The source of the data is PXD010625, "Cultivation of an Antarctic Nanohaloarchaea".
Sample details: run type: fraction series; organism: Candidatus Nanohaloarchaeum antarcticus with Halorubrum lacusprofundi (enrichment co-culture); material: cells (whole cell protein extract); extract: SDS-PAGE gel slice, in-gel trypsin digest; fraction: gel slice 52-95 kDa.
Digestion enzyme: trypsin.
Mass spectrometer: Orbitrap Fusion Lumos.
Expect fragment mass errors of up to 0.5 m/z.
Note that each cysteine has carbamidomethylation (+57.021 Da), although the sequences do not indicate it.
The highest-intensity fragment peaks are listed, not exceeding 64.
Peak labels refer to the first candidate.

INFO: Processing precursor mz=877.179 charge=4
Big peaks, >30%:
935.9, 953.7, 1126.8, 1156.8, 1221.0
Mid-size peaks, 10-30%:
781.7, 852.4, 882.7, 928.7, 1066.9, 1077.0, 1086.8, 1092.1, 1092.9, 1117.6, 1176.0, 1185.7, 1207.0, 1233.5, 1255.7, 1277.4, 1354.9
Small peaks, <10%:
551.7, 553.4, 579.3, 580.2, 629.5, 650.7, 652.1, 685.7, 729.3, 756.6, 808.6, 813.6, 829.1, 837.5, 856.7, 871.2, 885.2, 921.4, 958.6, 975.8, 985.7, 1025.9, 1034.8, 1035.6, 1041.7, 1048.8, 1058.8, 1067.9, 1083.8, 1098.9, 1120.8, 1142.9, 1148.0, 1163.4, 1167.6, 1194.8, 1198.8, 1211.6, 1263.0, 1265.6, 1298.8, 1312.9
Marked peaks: 551.7 is y4+, 650.7 is y5+, 781.7 is y6+, 882.7 is y7+, 953.7 is y8+, 1066.9 is y9+, 1077.0 is y18++, 1176.0 is y20++, 1233.5 is y21++, 685.7 is b6+, 756.6 is b7+, 813.6 is b8+, 928.7 is b9+, 1041.7 is b10+, 1255.7 is b12+, 871.2 is b16++, 935.9 is b17++, 1034.8 is b19++, 1092.1 is b20++, 1221.0 is b22++, 1277.4 is b23++, 1312.9 is b24++, 1048.8 is y9-H2O+, 1156.8 is b21++ or b11+, 1067.9 is y9+ 13C
Top candidate: DRQSPTAGDLDVVTEREPTDEQLATMVFAWK
Estimated probability: 0.99
Modified residues: none
Formula: C151H237N41O53S
Matched intensity: 61%
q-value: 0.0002
Neutral mass: 3504.687 Da
Order not shown by the fragments: D1-T6, T14-R16, P18-T19, E21-Q22, F28-K31